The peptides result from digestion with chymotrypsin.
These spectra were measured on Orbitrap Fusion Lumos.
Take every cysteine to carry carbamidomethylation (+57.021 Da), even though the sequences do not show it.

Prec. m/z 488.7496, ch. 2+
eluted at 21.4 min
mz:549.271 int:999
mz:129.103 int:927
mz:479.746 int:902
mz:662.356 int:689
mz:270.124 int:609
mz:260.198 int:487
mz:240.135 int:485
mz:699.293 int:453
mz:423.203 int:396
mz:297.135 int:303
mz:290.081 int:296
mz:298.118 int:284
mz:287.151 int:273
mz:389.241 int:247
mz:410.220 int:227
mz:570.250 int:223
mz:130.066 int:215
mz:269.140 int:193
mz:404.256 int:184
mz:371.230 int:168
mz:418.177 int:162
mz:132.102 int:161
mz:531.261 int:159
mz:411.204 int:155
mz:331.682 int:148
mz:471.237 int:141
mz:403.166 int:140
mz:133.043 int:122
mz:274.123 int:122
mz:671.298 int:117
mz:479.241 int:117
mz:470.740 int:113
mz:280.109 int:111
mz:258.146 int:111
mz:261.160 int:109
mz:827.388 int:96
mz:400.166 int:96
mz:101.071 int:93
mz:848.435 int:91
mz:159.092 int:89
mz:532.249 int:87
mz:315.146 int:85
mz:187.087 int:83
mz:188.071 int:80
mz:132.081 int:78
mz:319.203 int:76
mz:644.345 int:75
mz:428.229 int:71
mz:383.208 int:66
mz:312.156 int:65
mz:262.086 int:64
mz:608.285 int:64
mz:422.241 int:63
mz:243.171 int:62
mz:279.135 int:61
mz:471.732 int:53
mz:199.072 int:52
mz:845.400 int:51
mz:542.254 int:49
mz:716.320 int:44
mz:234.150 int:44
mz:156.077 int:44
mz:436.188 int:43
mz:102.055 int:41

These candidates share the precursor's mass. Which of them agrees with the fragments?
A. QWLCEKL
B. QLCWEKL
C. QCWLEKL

A. The matched b and y ions number 11 for A, 6 for B and 6 for C.

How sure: 99%
What each peak is:
m/z 132.102: y1
m/z 260.198: y2
m/z 389.241: y3
m/z 549.271: y4
m/z 662.356: y5
m/z 331.682: y5²⁺
m/z 848.435: y6
m/z 315.146: b2
m/z 428.229: b3
m/z 845.400: b6
m/z 423.203: b6²⁺
m/z 243.171: y2-NH3
m/z 371.230: y3-H2O
m/z 531.261: y4-H2O
m/z 532.249: y4-NH3
m/z 644.345: y5-H2O
m/z 297.135: b2-H2O
m/z 298.118: b2-NH3
m/z 410.220: b3-H2O
m/z 411.204: b3-NH3
m/z 570.250: b4-H2O
m/z 699.293: b5-H2O
m/z 827.388: b6-H2O
m/z 101.071: a1
m/z 287.151: a2
m/z 479.746: precursor-H2O²⁺
m/z 240.135: internal EK-H2O
m/z 258.146: internal EK
m/z 262.086: internal CE-CO
m/z 274.123: internal LC
m/z 290.081: internal CE
m/z 400.166: internal CEK-H2O
m/z 403.166: internal LCE
m/z 418.177: internal CEK
m/z 102.055: Imm-E
m/z 133.043: Imm-C(cam)
m/z 159.092: Imm-W